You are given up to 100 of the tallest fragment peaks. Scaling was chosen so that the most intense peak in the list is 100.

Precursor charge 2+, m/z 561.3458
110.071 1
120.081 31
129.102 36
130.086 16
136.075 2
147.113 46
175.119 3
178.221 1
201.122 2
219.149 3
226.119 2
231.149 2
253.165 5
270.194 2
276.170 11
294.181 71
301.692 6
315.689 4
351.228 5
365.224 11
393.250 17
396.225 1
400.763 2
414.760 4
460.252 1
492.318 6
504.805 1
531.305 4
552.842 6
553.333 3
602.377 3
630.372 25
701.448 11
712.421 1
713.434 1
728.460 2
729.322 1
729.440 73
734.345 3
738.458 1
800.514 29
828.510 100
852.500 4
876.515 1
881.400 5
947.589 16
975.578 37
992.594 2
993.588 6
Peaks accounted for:
mz,ion
147.113,y(1)
294.181,y(2)
393.250,y(3)
492.318,y(4)
738.458,y(6)
852.500,y(7)
504.805,y(8)^2
270.194,b(2)
531.305,b(4)
630.372,b(5)
315.689,b(5)^2
729.440,b(6)
365.224,b(6)^2
828.510,b(7)
414.760,b(7)^2
975.578,b(8)
129.102,y(1)-H2O
130.086,y(1)-NH3
276.170,y(2)-H2O
253.165,b(2)-NH3
712.421,b(6)-NH3
602.377,a(5)
701.448,a(6)
800.514,a(7)
947.589,a(8)
460.252,internal NFVV
120.081,Imm-F
Peptide candidates: {"IRNFVVVFK": "99%"}
Formula: C55H88N14O11
Theoretical neutral mass: 1120.6757 Da
Measured neutral mass: 1120.677 Da
Residues whose order the peaks leave open: none

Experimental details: Recorded for this sample: run type: standard; material: synthetic tryptic peptide pool. Acquisition details: instrument Orbitrap Fusion ETD, fragmentation HCD. Origin: chemical peptide synthesis.